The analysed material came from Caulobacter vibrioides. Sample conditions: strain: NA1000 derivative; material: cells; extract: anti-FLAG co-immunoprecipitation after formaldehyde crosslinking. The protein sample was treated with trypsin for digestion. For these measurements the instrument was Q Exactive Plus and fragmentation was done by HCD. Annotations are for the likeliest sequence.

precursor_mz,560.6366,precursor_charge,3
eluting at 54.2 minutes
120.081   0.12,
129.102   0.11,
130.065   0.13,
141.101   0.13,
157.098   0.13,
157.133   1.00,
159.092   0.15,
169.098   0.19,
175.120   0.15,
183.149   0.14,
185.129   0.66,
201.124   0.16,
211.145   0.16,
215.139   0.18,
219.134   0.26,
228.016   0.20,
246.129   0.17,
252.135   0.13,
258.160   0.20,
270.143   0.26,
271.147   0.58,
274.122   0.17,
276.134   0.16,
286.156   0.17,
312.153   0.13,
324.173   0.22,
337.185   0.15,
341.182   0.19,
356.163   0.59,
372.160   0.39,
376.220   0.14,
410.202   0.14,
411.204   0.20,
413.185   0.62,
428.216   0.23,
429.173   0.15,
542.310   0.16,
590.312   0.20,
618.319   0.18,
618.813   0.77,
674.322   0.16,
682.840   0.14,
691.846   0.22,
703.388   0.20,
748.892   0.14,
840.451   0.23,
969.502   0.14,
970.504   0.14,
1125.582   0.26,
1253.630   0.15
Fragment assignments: 175.12 = y1 +R, 590.31 = y5, 703.39 = y6 +L, 969.50 = y8 +EH, 1125.58 = y10 +GV, 1253.63 = y11 +Q, 691.85 = y12 2+ +E, 185.13 = b2 +IA, 840.45 = b8, 618.32 = y11-H2O 2+, 618.81 = y11-NH3 2+, 682.84 = y12-H2O 2+, 157.13 = a2, 428.22 = internal IEQG, 970.50 = y8 iso1
Possible peptides:
  IAIEQGVEHLMNAVR 99%
Modified residues: none
Precursor mass error: +3.3 ppm
Bonds covered: 9 of 14
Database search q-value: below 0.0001
Source protein: Polar localization protein TipN (tipN, A0A0H3C899)
Protein positions: 617-631
Species: Caulobacter vibrioides
Observed mass: 1678.888 Da